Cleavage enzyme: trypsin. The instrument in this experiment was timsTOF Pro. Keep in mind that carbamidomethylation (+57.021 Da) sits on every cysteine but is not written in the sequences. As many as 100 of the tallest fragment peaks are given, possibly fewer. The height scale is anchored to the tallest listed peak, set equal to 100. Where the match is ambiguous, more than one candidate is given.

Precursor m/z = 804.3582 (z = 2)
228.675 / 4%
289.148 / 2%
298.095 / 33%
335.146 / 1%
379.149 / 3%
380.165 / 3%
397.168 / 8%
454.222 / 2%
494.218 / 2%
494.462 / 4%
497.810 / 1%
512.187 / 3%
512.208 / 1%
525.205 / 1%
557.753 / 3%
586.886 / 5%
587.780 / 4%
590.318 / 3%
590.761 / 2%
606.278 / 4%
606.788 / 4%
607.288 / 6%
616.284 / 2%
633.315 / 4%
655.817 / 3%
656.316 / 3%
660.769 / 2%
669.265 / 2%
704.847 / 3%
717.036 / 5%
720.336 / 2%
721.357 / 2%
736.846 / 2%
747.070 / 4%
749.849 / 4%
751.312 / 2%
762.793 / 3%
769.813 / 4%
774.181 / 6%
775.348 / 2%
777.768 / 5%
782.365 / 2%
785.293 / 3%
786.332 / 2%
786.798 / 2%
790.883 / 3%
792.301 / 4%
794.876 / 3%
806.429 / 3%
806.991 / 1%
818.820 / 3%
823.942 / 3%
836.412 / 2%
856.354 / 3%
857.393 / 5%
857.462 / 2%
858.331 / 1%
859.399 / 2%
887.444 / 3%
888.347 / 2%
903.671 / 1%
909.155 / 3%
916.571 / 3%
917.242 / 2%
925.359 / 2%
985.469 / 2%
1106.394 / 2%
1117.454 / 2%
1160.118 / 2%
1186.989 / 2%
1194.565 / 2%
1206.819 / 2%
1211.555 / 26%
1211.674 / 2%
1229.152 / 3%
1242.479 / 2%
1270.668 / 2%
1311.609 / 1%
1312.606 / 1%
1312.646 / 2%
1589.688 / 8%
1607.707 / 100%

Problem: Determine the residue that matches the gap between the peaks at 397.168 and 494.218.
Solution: Gap 97.050: proline (P), residue mass 97.053.

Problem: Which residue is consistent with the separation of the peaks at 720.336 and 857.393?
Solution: The gap is 137.057, which matches histidine (H), residue mass 137.059.

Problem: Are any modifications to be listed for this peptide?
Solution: No, nothing to report.

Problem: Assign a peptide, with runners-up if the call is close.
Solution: HCVPEGAHSCGQIR
ID confidence: secure, 99%
Lower-ranked matches: none close

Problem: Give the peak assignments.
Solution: 633.315 y_5, 720.336 y_6, 857.393 y_7, 985.469 y_9, 557.753 y_10^2, 1211.555 y_11, 606.278 y_11^2, 655.817 y_12^2, 298.095 b_2, 397.168 b_3, 494.218 b_4, 751.312 b_7, 660.769 b_12^2, 616.284 y_5-NH3, 379.149 b_3-H2O, 1607.707 precursor, 656.316 y_12^2 isotope

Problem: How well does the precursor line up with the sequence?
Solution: The expected m/z is 804.3619, making the error -4.6 ppm.

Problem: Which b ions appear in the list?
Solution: b2, b3, b4, b7 and b12.

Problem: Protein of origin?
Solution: Vitamin K-dependent protein C (proc, A0A1S3LUK3, Salmo salar), residues 164 to 177 (shared; other genes: 1).

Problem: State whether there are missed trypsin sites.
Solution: No missed cleavages.